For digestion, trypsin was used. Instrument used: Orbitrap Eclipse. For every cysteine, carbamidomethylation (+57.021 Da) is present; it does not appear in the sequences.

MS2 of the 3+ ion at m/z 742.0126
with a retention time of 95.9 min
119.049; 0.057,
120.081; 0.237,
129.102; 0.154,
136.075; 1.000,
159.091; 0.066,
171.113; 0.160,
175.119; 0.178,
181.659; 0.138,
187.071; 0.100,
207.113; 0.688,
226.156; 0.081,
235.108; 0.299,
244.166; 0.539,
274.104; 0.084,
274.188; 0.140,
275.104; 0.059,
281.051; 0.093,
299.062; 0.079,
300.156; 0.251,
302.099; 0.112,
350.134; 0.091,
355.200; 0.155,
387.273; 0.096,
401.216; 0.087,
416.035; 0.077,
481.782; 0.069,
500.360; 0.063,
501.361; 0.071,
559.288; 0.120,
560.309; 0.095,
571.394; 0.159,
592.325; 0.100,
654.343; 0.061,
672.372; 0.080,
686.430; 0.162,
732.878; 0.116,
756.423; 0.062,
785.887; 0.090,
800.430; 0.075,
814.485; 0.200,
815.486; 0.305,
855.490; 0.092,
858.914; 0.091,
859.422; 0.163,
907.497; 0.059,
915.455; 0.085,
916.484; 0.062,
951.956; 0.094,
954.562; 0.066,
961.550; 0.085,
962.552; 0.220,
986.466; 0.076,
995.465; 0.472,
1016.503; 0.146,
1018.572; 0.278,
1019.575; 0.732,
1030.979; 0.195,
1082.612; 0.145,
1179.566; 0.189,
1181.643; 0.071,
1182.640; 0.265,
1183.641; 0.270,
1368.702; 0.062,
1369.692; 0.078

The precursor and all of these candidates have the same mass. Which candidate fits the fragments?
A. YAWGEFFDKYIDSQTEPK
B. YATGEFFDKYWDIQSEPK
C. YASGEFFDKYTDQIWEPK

Option C.

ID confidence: high
Assigned peaks:
- 244.166: y2
- 559.288: y4
- 672.372: y5
- 800.430: y6
- 915.455: y7
- 1016.503: y8
- 1179.566: y9
- 858.914: y13^2+
- 951.956: y15^2+
- 995.465: y16^2+
- 1030.979: y17^2+
- 235.108: b2
- 129.102: y1-H2O
- 226.156: y2-H2O
- 355.200: y3-H2O
- 986.466: y16-H2O^2+
- 207.113: a2
- 187.071: int GE
- 274.104: int SGE
- 120.081: immonium F
- 136.075: immonium Y
- 159.091: immonium W
- 859.422: y13^2+ isotope